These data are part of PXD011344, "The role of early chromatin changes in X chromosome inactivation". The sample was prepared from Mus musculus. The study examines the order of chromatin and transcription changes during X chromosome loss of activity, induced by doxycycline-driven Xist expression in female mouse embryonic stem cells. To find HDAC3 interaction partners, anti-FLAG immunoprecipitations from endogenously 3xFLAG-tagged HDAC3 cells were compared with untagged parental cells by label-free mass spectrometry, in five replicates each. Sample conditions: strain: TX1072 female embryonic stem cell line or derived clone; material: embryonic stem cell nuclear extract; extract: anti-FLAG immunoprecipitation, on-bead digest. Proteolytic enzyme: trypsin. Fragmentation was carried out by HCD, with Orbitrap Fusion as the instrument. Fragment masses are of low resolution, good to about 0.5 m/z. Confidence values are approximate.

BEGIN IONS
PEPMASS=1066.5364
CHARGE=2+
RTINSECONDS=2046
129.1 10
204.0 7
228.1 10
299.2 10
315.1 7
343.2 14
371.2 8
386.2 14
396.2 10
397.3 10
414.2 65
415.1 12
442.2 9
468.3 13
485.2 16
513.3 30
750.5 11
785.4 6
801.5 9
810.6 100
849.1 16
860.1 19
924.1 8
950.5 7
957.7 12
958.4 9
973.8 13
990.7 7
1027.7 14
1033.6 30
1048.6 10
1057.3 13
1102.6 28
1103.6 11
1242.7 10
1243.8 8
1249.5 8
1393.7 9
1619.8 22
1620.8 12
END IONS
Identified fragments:
ion	m/z
y(1)-H2O	129.1
a(4)	315.1
b(4)	343.2
a(5)	386.2
b(5)-H2O	396.2
y(3)	397.3
b(5)	414.2
b(5) M+1	415.1
a(6)	485.2
b(6)	513.3
y(14)-H2O++	801.5
y(14)++	810.6
y(15)++	860.1
y(17)++	924.1
y(18)++	973.8
y(9)	1102.6
y(9) M+1	1103.6
y(10)	1249.5
y(12)	1393.7
y(14)	1619.8
y(14) M+1	1620.8
Sequences that fit:
1. ADVGAVPEGSFPSTYKEHLK - probable, 90%
Elemental formula: C96H146N24O31
Theoretical neutral mass: 2131.0586 Da
Intensity explained: 67%
Backbone bonds with an ion: 9 of 19
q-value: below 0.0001
Protein's organism: Mus musculus
Measured neutral mass: 2131.058 Da
Stretches of unproven order: A1-D2, P7-E8, G9-S10, P12-E17, H18-K20